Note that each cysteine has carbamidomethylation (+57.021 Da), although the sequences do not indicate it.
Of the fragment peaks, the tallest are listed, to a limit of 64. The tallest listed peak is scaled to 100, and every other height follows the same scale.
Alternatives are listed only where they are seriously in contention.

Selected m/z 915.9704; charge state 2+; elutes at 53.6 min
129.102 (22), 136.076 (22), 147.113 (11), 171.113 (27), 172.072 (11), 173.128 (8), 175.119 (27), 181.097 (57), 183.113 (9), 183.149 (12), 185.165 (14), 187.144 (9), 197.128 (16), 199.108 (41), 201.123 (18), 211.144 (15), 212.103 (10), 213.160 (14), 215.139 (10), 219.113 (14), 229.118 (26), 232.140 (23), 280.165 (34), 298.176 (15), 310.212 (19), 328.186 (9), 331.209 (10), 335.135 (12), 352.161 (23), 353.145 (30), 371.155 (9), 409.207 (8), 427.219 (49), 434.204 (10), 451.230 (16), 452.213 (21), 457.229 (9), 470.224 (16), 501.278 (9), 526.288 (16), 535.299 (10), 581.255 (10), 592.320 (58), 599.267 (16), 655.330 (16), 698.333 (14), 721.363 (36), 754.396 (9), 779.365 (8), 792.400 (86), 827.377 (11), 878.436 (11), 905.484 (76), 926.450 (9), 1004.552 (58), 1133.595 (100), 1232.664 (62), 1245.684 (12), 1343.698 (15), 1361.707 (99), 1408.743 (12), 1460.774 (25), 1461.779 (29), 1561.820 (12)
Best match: GN(+0.98)PTVEVEVIAEGGFVGR, 80%; another sequence or form, 20%
Annotation: 171.113 internal PT-28, 173.128 internal TV-28, 175.119 y1, 181.097 internal PT-18, 183.113 internal TV-18, 185.165 internal VI-28, 199.108 internal PT, 201.123 internal TV, 213.160 internal VI, 229.118 internal VE, 232.140 y2, 280.165 internal PTV-18, 298.176 internal PTV, 328.186 internal VEV, 331.209 y3, 353.145 b4-18, 371.155 b4, 427.219 internal PTVE, 452.213 b5-18, 457.229 internal VEVE, 470.224 b5, 526.288 internal PTVEV, 535.299 y5, 581.255 b6-18, 592.320 y6, 599.267 b6, 655.330 internal PTVEVE, 698.333 b7, 721.363 y7, 792.400 y8, 827.377 b8, 905.484 y9, 926.450 b9, 1004.552 y10, 1133.595 y11, 1232.664 y12, 1343.698 y13-18, 1361.707 y13, 1460.774 y14, 1461.779 y14 M+1, 1561.820 y15

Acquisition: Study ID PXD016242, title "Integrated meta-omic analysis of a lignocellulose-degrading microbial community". The sample: organism: SEM1b microbial consortium (Ruminiclostridium thermocellum, Coprothermobacter proteolyticus, Methanothermobacter thermautotrophicus and others); material: cells from culture; medium: spruce cellulose medium; time: 23 h. Enzymatic digestion was performed using trypsin. Spectra from Q Exactive, fragmentation method HCD.